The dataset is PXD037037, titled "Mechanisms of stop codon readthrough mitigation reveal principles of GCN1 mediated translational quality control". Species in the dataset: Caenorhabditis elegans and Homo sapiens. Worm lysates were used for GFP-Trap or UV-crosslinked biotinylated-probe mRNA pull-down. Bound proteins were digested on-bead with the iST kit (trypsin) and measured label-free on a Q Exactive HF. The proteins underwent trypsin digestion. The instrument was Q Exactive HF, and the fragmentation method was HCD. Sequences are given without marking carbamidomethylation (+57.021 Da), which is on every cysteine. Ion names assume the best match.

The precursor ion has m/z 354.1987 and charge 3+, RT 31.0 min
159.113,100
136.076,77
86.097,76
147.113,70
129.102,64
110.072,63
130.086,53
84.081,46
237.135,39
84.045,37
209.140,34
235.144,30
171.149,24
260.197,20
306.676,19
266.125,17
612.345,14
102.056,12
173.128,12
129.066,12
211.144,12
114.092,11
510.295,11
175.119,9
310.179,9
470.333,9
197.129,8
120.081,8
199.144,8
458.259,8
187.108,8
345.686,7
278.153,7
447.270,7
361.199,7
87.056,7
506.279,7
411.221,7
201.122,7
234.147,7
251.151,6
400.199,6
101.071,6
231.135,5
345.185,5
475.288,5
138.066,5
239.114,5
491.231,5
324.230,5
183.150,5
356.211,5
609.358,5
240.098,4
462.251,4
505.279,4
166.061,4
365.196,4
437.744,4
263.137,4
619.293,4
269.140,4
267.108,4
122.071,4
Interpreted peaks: 147.113 (y1); 234.147 (y2); 475.288 (y4); 612.345 (y5); 306.676 (y5^2); 356.211 (y6^2); 437.744 (y7^2); 187.108 (b2); 129.102 (y1-18); 130.086 (y1-17); 458.259 (y4-17); 159.113 (a2); 173.128 (internal LS-28); 201.122 (internal LS); 209.140 (internal VH-28); 235.144 (internal VY-28); 237.135 (internal VH); 263.137 (internal VY); 266.125 (internal HQ); 365.196 (internal VHQ); 400.199 (internal YVH); 84.045 (imm. Q-17); 84.081 (imm. K-17); 86.097 (imm. L/I); 101.071 (imm. Q); 110.072 (imm. H); 136.076 (imm. Y)
Top candidate: SVYVHQLSK (99%)
PTMs: none
Precursor error: +2.8 ppm
Bonds covered: 6 of 8
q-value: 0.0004
Protein match: Ribosome biogenesis protein BOP1 homolog (Y48B6A.1, Q9U2A9)
Measured neutral mass: 1059.574 Da